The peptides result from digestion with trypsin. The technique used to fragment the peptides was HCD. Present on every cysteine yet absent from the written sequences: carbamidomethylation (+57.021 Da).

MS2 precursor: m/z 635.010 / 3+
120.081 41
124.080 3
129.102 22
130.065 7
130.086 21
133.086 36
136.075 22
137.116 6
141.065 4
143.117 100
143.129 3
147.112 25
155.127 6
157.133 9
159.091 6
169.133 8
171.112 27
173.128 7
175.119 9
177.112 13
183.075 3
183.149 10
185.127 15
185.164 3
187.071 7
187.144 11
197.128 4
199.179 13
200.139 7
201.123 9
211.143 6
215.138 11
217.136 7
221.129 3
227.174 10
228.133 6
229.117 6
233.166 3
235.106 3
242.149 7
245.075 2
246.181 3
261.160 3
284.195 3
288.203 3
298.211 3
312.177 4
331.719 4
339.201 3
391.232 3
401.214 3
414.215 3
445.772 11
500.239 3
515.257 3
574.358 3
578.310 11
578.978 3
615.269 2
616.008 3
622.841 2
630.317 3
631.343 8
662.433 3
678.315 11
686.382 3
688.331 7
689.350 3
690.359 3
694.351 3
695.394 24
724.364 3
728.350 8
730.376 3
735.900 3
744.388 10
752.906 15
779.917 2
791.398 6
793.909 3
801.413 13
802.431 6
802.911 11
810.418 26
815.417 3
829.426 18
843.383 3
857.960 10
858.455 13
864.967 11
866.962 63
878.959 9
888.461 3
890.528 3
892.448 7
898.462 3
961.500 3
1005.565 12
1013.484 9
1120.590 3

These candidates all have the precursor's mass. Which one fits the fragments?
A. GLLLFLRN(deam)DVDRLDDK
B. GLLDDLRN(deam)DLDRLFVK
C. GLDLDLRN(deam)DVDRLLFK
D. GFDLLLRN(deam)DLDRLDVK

Option: B; peptide: GLLDDLRN(deam)DLDRLFVK. b and y ions matched in the spectrum: 6 for A, 18 for B, 12 for C and 5 for D.

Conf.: 90%
Explained peaks: immonium F (120.081) | y1-H2O (129.102) | y1-NH3 (130.086) | a2 (143.117) | y1 (147.112) | b2 (171.112) | y3²⁺ (197.128) | int LL-CO (199.179) | int LD-CO (201.123) | int LL (227.174) | int LD (229.117) | int LF-CO (233.166) | y2 (246.181) | int LF (261.160) | b3 (284.195) | y5²⁺ (331.719) | y7²⁺ (445.772) | y14³⁺ (578.310) | y15³⁺ (616.008) | y5 (662.433) | y11-H2O²⁺ (686.382) | y11²⁺ (695.394) | y12-NH3²⁺ (744.388) | y12²⁺ (752.906) | y13-H2O²⁺ (801.413) | y13²⁺ (810.418) | b14²⁺ (829.426) | y14-H2O²⁺ (857.960) | y14-NH3²⁺ (858.455) | y14²⁺ (866.962) | b15²⁺ (878.959) | b8 (898.462) | y8 (1005.565) | b9 (1013.484) | y9 (1120.590)